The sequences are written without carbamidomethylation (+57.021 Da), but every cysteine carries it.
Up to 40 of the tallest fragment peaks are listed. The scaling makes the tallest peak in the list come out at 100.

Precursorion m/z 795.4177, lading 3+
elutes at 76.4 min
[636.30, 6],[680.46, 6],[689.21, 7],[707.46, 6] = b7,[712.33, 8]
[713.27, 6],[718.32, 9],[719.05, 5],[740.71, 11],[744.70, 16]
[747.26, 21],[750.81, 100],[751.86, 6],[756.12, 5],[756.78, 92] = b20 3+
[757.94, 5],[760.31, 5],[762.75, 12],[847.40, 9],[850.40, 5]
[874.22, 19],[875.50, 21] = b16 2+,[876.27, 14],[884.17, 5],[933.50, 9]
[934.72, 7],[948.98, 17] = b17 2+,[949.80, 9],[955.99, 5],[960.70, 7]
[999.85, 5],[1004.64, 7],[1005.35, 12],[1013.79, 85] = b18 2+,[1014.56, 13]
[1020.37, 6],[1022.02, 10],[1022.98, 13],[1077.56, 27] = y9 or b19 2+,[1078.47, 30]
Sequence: DATGPKHINMEISRAQFEKLV (90%)
PTMs: none
Formula: C104H170N30O32S
Explained intensity: 38%
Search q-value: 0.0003
Protein: Iron-sulfur cluster biogenesis chaperone, mitochondrial (ssc1, P22774)
Protein's organism: Schizosaccharomyces pombe
Neutral mass: 2383.231 Da
Order not fixed by the main ion series: D1-H7, I8-Q16, K19-L20

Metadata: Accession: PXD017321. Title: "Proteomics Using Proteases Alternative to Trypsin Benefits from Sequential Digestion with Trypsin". The sample derives from Schizosaccharomyces pombe OY26. Sample conditions: strain: oy26; material: whole cell lysate; extract: in-gel digest with AspN. The digestion used Asp-N. Acquisition details: instrument LTQ Orbitrap Elite, fragmentation CID. Expect fragment mass errors of up to 0.5 m/z.